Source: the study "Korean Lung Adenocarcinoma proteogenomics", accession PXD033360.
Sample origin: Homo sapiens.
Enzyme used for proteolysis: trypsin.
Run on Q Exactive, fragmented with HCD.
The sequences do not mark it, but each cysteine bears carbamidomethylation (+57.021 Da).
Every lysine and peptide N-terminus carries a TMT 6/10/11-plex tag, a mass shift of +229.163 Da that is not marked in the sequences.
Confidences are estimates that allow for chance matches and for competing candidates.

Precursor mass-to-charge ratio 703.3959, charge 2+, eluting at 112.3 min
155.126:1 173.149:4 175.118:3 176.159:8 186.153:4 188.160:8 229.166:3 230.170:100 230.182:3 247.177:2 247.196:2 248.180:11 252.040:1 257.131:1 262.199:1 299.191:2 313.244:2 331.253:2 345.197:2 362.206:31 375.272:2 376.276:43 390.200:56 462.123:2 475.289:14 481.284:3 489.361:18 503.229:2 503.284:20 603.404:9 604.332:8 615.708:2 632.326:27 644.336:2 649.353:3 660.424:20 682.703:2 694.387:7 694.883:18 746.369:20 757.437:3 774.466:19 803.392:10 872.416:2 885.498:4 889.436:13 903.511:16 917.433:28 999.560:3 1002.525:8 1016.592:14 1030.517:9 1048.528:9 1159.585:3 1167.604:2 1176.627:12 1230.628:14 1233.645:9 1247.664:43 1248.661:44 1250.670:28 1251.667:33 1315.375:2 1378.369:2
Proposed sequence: CLENGNLK - 99%
Modified residues: only the fixed ones | Calculated mass: 1404.7801 Da | Intensity explained: 65% | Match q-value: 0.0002 | Residues whose order the peaks leave open: none
Explained peaks:
230.170: cleaved tag
362.206: a1
376.276: y1
390.200: b1
475.289: a2
489.361: y2
503.284: b2
603.404: y3
604.332: a3
632.326: b3
660.424: y4
694.387: precursor-H2O++
694.883: precursor-NH3++
746.369: b4
757.437: y5-NH3
774.466: y5
803.392: b5
885.498: y6-H2O
889.436: a6
903.511: y6
917.433: b6
999.560: y7-NH3
1002.525: a7
1016.592: y7
1030.517: b7